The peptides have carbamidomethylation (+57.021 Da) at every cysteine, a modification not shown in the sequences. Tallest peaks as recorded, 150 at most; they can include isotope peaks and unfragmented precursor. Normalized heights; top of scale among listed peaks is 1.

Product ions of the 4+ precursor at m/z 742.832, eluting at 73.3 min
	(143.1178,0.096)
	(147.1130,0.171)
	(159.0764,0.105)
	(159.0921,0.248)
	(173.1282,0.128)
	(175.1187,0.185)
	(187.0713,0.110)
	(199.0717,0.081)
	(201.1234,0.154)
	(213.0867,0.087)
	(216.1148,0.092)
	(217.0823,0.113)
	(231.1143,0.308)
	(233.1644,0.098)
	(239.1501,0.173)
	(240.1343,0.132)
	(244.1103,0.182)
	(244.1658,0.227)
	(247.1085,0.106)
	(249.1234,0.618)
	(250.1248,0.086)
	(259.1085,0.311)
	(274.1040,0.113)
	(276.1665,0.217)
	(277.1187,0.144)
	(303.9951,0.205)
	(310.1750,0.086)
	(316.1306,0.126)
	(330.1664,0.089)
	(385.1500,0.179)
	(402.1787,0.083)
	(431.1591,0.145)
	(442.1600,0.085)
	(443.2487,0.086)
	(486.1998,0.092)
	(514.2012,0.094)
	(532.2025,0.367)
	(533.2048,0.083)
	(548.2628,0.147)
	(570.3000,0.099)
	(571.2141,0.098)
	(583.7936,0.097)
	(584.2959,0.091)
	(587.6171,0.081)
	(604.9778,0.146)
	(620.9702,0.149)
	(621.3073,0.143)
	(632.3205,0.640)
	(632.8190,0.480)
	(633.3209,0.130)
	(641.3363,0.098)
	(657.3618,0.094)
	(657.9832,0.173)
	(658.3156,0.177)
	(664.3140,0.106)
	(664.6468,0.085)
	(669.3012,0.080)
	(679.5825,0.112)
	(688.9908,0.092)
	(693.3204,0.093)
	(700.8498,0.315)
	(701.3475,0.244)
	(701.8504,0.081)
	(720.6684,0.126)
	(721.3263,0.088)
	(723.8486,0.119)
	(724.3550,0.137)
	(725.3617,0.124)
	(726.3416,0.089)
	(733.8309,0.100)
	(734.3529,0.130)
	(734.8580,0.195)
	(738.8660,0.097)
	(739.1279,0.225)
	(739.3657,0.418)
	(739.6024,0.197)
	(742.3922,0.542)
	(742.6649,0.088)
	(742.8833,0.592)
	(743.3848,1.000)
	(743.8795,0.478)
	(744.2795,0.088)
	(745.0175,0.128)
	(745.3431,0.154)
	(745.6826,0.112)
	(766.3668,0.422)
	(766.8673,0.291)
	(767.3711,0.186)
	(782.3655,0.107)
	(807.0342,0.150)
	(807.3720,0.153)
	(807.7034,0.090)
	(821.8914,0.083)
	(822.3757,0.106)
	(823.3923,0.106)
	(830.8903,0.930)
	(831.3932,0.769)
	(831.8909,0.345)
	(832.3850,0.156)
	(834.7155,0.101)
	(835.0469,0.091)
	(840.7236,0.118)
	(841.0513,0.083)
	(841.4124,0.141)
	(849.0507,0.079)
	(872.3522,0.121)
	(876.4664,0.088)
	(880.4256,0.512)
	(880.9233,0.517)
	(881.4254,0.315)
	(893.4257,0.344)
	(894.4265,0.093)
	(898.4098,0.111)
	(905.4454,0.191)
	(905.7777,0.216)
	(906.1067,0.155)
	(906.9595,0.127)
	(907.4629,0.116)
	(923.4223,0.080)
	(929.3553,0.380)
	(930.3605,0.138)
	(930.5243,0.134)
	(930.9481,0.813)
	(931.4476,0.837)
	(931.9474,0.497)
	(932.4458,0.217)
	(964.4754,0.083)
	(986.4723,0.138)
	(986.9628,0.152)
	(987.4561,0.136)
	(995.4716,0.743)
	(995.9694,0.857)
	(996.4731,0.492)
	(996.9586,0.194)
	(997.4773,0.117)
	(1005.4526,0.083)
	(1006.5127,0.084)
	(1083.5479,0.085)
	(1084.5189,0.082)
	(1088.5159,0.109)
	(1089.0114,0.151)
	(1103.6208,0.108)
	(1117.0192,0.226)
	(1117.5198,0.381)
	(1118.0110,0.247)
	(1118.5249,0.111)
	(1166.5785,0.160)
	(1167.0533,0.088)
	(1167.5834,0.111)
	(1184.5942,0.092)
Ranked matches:
1. EFGDTGEGWETVEMHPAYTEEELRR (0.99)
PTMs: none | Calculated mass: 2967.2981 Da | Share of listed intensity explained: 55% | Backbone bonds with an ion: 14 of 24 | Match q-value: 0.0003 | Taxon: Bos taurus
Interpreted peaks: 175.1187 is y1 +R | 1166.5785 is y9 | 583.7936 is y9 2+ | 632.3205 is y10 2+ +P | 700.8498 is y11 2+ +H | 766.3668 is y12 2+ +M | 830.8903 is y13 2+ +E | 880.4256 is y14 2+ +V | 930.9481 is y15 2+ +T | 620.9702 is y15 3+ | 995.4716 is y16 2+ +E | 1088.5159 is y17 2+ +W | 1117.0192 is y18 2+ +G | 745.0175 is y18 3+ | 807.0342 is y20 3+ +GE | 840.7236 is y21 3+ +T | 277.1187 is b2 +EF | 821.8914 is y13-H2O 2+ | 822.3757 is y13-NH3 2+ | 986.4723 is y16-H2O 2+ | 259.1085 is b2-H2O | 316.1306 is b3-H2O | 431.1591 is b4-H2O | 532.2025 is b5-H2O | 249.1234 is a2 | 159.0764 is internal TG | 173.1282 is internal TV-CO | 187.0713 is internal GE | 199.0717 is internal DT-H2O | 201.1234 is internal TV | 216.1148 is internal GW-CO | 217.0823 is internal DT | 244.1103 is internal GW | 274.1040 is internal GDT | 330.1664 is internal ETV | 159.0921 is immonium W | 250.1248 is a2 isotope | 533.2048 is b5-H2O isotope | 584.2959 is y9 2+ isotope | 621.3073 is y15 3+ isotope | 632.8190 is y10 2+ isotope | 633.3209 is y10 2+ 2nd isotope | 701.3475 is y11 2+ isotope | 701.8504 is y11 2+ 2nd isotope | 766.8673 is y12 2+ isotope | 767.3711 is y12 2+ 2nd isotope | 807.3720 is y20 3+ isotope | 807.7034 is y20 3+ 2nd isotope | 831.3932 is y13 2+ isotope | 831.8909 is y13 2+ 2nd isotope | 832.3850 is y13 2+ 3rd isotope | 841.0513 is y21 3+ isotope | 880.9233 is y14 2+ isotope | 881.4254 is y14 2+ 2nd isotope | 931.4476 is y15 2+ isotope | 931.9474 is y15 2+ 2nd isotope | 932.4458 is y15 2+ 3rd isotope | 995.9694 is y16 2+ isotope | 996.4731 is y16 2+ 2nd isotope | 1089.0114 is y17 2+ isotope | 1117.5198 is y18 2+ isotope | 1167.5834 is y9 isotope

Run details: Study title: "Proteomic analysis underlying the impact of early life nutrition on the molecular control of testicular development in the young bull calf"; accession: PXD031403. This one is from Bos taurus. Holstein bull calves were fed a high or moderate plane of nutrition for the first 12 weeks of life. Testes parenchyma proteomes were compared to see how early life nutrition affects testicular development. Conditions of this sample: material: testes parenchyma. Peptides were generated by digestion with trypsin. Recorded with HCD fragmentation (instrument: Q Exactive).